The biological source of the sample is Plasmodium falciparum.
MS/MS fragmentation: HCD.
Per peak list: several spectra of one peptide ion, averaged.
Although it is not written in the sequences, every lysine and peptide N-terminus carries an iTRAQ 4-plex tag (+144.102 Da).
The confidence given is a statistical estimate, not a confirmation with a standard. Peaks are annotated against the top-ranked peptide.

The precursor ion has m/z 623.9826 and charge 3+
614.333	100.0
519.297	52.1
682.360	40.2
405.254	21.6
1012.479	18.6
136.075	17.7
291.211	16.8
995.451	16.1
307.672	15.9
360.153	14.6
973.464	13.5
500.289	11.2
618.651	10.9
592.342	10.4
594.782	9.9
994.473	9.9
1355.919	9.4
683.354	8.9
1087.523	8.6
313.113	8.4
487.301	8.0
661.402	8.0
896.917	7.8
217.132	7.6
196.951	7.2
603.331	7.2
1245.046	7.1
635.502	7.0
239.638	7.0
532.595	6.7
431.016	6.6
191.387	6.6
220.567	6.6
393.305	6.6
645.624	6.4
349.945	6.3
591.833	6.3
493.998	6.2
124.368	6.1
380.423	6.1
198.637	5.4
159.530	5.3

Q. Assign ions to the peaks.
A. 136.075 immonium Y, 291.211 y1, 360.153 int. PFD, 405.254 y2, 500.289 b3, 519.297 y3, 614.333 b4, 682.360 y4, 683.354 y4 isotope, 973.464 b7, 994.473 y7-H2O, 995.451 y7-NH3, 1012.479 y7, 1087.523 b8

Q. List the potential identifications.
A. {"QINNPFDNTYNNK": 0.99}

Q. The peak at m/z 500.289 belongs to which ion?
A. That peak, m/z 500.289, is b3: the first 3 residues (QIN), charge 1+.

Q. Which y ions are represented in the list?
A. y1, y2, y3, y4 and y7.

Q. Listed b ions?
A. b3, b4, b7 and b8.